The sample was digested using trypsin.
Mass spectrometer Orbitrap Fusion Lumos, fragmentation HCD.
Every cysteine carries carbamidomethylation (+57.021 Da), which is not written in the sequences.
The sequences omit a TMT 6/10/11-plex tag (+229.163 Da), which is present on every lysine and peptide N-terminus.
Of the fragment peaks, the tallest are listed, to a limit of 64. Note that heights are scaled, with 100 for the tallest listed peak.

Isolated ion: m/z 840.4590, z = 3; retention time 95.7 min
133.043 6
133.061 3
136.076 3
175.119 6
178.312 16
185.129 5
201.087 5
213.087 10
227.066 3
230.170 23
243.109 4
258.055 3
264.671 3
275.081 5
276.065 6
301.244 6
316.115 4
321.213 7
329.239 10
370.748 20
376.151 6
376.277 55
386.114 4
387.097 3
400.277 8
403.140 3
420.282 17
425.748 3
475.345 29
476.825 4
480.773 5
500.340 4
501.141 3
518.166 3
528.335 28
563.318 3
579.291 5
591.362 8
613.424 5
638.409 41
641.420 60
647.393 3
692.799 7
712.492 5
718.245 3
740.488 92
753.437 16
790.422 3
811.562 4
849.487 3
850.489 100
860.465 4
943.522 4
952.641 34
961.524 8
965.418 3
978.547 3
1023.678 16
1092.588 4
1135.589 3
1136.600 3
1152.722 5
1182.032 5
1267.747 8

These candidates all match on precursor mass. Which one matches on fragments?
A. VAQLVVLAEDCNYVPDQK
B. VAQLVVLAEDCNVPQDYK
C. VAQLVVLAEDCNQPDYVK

VAQLVVLAEDCNQPDYVK, labeled C. Series b and y, matched ions: 12 for A, 12 for B and 17 for C.

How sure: very strong, 99%
Assigned peaks: 133.043 = imm C(cam), 136.076 = imm Y, 185.129 = int(LA), 201.087 = int(AE), 213.087 = int(PD), 230.170 = cleaved tag, 243.109 = int(NQ), 275.081 = int(CN), 276.065 = int(DC), 301.244 = a1, 316.115 = int(AED), 329.239 = b1, 376.151 = int(PDY), 376.277 = y1, 400.277 = b2, 403.140 = int(CNQ), 425.748 = y5^2+, 475.345 = y2, 480.773 = y6-H2O^2+, 500.340 = a3, 518.166 = int(DCNQ), 528.335 = b3, 613.424 = a4, 638.409 = y3, 641.420 = b4, 712.492 = a5, 740.488 = b5, 753.437 = y4, 850.489 = y5, 952.641 = b7, 961.524 = y6-NH3, 978.547 = y6, 1023.678 = b8, 1092.588 = y7, 1152.722 = b9, 1267.747 = b10